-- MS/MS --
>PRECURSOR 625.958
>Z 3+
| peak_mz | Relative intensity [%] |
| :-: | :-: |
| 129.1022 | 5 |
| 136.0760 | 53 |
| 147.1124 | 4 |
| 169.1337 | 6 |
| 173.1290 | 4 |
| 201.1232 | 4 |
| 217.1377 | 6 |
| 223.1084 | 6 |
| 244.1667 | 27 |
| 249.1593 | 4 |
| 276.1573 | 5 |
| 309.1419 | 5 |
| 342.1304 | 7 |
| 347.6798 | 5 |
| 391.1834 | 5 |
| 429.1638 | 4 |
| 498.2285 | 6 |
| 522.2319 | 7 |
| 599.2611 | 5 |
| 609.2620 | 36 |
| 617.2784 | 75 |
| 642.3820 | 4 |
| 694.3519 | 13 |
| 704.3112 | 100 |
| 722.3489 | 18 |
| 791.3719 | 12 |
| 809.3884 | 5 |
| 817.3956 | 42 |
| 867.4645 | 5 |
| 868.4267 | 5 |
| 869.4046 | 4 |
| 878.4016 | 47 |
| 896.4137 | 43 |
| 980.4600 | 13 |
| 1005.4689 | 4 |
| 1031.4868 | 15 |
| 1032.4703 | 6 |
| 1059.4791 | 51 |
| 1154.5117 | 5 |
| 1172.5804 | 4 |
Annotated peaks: 129.1022 [y1-H2O], 136.0760 [imm Y], 147.1124 [y1], 173.1290 [int SI-CO], 201.1232 [int SI], 276.1573 [y2], 309.1419 [y5 2+], 342.1304 [int PEN(+0.98)], 391.1834 [y3], 429.1638 [int SPEN(+0.98)], 522.2319 [b4], 599.2611 [y5-H2O], 609.2620 [b5], 617.2784 [y5], 694.3519 [a6], 704.3112 [y6], 722.3489 [b6], 791.3719 [b7-H2O], 809.3884 [b7], 817.3956 [y7], 878.4016 [b8-H2O], 896.4137 [b8], 980.4600 [y8], 1031.4868 [a9], 1059.4791 [b9], 1154.5117 [y10]
Best candidate: SRYDSISSYISPEN(+0.98)EK
Posterior probability: 98%
Lower-ranked matches: none close
Mods: deamidation on N14
Formula: C80H122N20O32
Calculated mass: 1874.8534 Da
Source protein: Glutamate--cysteine ligase (LOC113492726, A0A7E5VCZ2)
Neutral mass: 1874.852 Da

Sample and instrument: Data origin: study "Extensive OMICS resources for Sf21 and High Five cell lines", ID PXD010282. Species listed for the study: Spodoptera frugiperda and Trichoplusia ni. Recorded for this sample: strain: High Five; material: cells; extract: tryptic peptides, high pH reversed-phase prefractionated; method: MaxQuant Andromeda peak list, HCD FTMS. The proteins were cleaved with trypsin. Where isotope peaks gave a fragment's charge, it was converted to its singly charged m/z.